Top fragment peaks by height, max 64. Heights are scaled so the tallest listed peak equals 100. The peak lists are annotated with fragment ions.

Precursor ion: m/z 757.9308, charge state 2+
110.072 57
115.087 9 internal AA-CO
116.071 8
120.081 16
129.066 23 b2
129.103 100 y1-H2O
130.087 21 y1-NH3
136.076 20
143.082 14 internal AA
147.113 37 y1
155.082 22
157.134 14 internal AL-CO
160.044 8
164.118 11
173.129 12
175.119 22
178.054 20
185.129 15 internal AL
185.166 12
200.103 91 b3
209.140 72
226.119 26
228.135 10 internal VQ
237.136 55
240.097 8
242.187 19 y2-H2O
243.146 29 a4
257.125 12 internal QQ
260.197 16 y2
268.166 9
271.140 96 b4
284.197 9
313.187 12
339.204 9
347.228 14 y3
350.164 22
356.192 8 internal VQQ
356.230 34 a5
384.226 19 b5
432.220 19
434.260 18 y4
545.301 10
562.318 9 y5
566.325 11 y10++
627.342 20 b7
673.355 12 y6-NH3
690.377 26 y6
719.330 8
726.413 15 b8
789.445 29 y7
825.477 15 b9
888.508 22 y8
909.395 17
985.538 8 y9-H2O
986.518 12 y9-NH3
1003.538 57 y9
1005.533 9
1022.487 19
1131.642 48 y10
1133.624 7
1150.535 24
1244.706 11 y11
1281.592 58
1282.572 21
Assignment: GAAALKDVVQQSSLK, 0.99
Formula: C65H115N19O22
Calculated mass: 1513.8464 Da
Matched intensity: 59%
Cleavages seen: 13 of 14
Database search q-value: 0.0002
Source protein: Uncharacterized protein (RRG08_050156, A0AAE1ADZ3)
Species: Elysia crispata
Precursor neutral mass: 1513.847 Da

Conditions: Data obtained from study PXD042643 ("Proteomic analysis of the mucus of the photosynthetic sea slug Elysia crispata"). In terms of species, the sample is from Elysia crispata. Conditions of this sample: material: mucus; time: adult. Proteolytic enzyme: trypsin. Setup: Q Exactive, HCD.